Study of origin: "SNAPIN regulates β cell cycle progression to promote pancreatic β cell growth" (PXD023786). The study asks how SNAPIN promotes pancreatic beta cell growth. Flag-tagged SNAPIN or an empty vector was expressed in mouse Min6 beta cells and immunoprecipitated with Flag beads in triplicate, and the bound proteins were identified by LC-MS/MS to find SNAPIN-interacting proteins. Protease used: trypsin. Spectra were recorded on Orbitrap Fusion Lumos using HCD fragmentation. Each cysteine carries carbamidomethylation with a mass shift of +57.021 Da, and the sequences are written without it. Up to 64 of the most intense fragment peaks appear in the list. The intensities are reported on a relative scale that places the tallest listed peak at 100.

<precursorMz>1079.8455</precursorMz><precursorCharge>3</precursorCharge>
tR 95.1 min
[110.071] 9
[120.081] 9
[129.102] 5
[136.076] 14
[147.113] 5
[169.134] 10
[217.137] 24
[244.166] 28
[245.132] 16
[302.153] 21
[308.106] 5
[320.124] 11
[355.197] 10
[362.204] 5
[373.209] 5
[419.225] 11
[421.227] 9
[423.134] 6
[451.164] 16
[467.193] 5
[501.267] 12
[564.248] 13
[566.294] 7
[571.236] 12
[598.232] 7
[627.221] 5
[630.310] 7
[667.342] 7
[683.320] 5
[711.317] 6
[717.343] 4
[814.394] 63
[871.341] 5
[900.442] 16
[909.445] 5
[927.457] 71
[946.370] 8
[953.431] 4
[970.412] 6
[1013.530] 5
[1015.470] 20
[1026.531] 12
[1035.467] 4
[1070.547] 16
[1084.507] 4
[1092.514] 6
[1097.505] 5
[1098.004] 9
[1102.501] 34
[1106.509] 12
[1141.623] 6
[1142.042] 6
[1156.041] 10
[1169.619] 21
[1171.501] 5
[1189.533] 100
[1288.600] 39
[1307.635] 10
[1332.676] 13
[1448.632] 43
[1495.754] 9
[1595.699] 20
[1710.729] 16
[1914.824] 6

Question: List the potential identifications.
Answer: ISRVEAEDLGVYYCFQGSHVPYTFGGGTK
Conf.: high

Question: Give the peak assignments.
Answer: {"y_9": 927.457, "b_11": 1169.619, "b_8": 900.442, "b_10": 1070.547, "immonium Y": 136.076, "b_12": 1332.676, "y_10": 1026.531, "b_19²⁺": 1106.509, "y_5": 419.225, "y_13": 1307.635, "b_20²⁺": 1156.041, "immonium F": 120.081, "b_13": 1495.754, "b_19-NH3²⁺": 1098.004, "immonium H": 110.071, "y_7": 667.342, "y_6": 566.294, "a_11": 1141.623, "y_9-H2O": 909.445, "y_1": 147.113, "b_19-H2O²⁺": 1097.505, "b_9": 1013.530, "y_1-H2O": 129.102, "y_4": 362.204, "y_19²⁺": 1084.507, "y_17²⁺": 953.431}
Another precursor seems to contribute: IMGFDFCVSSSNPSEQEPK (2+, m/z 1079.97): y_2 244.166, b_2 245.132, b_3 302.153, y_3 373.209, y_4 501.267, b_5 564.248, y_5 630.310, b_6 711.317, y_6 717.343, y_7 814.394, b_8 970.412, y_9 1015.470, y_10 1102.501, y_11 1189.533, y_12 1288.600, y_13 1448.632, y_14 1595.699, y_15 1710.729, y_17 1914.824